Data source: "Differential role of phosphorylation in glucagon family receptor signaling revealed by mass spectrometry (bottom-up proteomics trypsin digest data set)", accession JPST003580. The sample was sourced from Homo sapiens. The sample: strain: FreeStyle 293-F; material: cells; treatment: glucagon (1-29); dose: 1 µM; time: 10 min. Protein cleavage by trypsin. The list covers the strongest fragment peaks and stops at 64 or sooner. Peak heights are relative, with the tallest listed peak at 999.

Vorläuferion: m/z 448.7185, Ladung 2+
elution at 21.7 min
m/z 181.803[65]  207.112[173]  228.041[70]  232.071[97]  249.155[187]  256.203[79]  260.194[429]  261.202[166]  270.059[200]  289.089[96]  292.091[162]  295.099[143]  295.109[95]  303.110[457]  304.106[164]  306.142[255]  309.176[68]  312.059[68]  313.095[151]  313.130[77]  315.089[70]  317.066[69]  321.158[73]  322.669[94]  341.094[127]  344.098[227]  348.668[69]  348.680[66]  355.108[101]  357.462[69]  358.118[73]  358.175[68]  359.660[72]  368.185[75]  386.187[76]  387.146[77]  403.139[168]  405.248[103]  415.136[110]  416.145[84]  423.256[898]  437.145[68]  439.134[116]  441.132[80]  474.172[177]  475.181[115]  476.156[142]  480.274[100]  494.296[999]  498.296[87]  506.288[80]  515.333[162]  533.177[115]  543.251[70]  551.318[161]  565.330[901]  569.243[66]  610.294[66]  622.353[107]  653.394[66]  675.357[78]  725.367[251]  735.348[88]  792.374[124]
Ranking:
1. AC(+57.02)QNYLK | likely, 65%
Observed mass: 895.422 Da
Fragment matches: 260.194 -> y2 +LK, 423.256 -> y3 +Y, 232.071 -> b2 +AC(+57.02), 474.172 -> b4 +QN, 405.248 -> y3-H2O